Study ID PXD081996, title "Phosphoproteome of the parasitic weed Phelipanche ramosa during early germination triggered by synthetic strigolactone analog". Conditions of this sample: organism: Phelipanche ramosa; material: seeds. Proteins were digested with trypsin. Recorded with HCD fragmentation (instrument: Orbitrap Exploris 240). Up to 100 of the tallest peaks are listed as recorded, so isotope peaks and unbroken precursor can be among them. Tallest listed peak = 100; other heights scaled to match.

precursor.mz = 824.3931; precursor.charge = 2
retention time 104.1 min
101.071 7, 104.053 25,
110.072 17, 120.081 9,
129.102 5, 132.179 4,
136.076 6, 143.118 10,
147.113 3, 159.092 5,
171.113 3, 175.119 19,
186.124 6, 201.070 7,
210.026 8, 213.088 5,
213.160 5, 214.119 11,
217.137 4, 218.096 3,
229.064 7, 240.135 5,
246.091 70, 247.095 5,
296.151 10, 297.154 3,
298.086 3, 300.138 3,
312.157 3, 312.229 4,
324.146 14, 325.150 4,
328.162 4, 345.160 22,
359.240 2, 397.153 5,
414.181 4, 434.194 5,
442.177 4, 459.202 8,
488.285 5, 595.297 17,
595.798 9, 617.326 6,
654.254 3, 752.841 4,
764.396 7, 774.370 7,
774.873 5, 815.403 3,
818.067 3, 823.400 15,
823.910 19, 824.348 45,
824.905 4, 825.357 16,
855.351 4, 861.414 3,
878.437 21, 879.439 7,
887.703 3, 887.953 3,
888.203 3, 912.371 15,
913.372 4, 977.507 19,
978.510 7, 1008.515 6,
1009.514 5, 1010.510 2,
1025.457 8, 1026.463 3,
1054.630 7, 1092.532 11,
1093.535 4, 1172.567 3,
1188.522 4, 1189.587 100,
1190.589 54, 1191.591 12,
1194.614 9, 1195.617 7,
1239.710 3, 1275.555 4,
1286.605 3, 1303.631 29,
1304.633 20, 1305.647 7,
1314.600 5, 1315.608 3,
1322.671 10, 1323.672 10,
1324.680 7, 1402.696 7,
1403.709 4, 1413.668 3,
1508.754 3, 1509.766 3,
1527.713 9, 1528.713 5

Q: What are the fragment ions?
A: 175.119 is y1 +R, 359.240 is y3 +LA, 488.285 is y4 +E, 617.326 is y5 +E, 764.396 is y6 +F, 878.437 is y7 +N, 977.507 is y8 +V, 1092.532 is y9 +D, 1189.587 is y10 +P, 595.297 is y10^2, 1303.631 is y11 +N, 1402.696 is y12 +V, 246.091 is b2 +MN, 345.160 is b3 +V, 459.202 is b4 +N, 861.414 is y7-NH3, 1172.567 is y10-NH3, 1286.605 is y11-NH3, 229.064 is b2-NH3, 442.177 is b4-NH3, 654.254 is b6-NH3, 218.096 is a2, 186.124 is internal-NV-CO, 213.088 is internal-PD, 214.119 is internal-NV, 312.157 is internal-PDV, 328.162 is internal-NVN, 104.053 is imm M, 120.081 is imm F, 247.095 is b2 iso1, 595.798 is y10^2 iso1, 879.439 is y7 iso1, 978.510 is y8 iso1, 1093.535 is y9 iso1, 1190.589 is y10 iso1, 1191.591 is y10 iso2, 1304.633 is y11 iso1, 1305.647 is y11 iso2, 1403.709 is y12 iso1

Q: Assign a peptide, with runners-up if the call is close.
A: {"MNVNPDVNFEELAR": "high"}

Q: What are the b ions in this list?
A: b2, b3 and b4.